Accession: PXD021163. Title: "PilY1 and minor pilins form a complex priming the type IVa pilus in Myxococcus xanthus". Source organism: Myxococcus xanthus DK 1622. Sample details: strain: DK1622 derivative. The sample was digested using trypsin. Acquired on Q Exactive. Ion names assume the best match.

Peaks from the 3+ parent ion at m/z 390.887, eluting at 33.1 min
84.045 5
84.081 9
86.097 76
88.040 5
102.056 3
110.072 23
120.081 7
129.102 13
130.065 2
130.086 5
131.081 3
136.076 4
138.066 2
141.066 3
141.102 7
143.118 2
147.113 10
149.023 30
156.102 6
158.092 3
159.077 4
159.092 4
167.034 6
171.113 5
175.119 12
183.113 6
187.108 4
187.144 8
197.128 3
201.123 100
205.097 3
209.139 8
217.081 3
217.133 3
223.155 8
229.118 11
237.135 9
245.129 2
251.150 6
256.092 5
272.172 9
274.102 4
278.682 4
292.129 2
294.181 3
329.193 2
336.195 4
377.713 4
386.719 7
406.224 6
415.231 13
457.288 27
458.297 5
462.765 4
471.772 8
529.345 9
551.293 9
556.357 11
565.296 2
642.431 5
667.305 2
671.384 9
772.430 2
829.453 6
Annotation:
175.119 y1 +R
272.172 y2 +P
457.288 y4 +GK
556.357 y5 +V
278.682 y5²⁺
671.384 y6 +D
336.195 y6²⁺
772.430 y7 +T
386.719 y7²⁺
829.453 y8 +G
415.231 y8²⁺
471.772 y9²⁺ +L
229.118 b2 +DI
158.092 y1-NH3
377.713 y7-H2O²⁺
406.224 y8-H2O²⁺
462.765 y9-H2O²⁺
88.040 a1
201.123 a2
131.081 GT-CO internal
141.066 GT-H2O internal
143.118 LG-CO internal
159.077 GT internal
171.113 LG internal
217.081 TD internal
256.092 GTD-H2O internal
274.102 GTD internal
84.081 imm(K-NH3)
86.097 imm(L/I)
Top candidate: DILGTDVGKPR (firm, 99%)
Modified residues: none
Matched intensity: 61%
Bond coverage: 8 of 10
Protein match: Polyprenyl synthase family protein (MXAN_3678, Q1D658)
Protein's organism: Myxococcus xanthus
Order taken from the database: D1-I2, G8-K9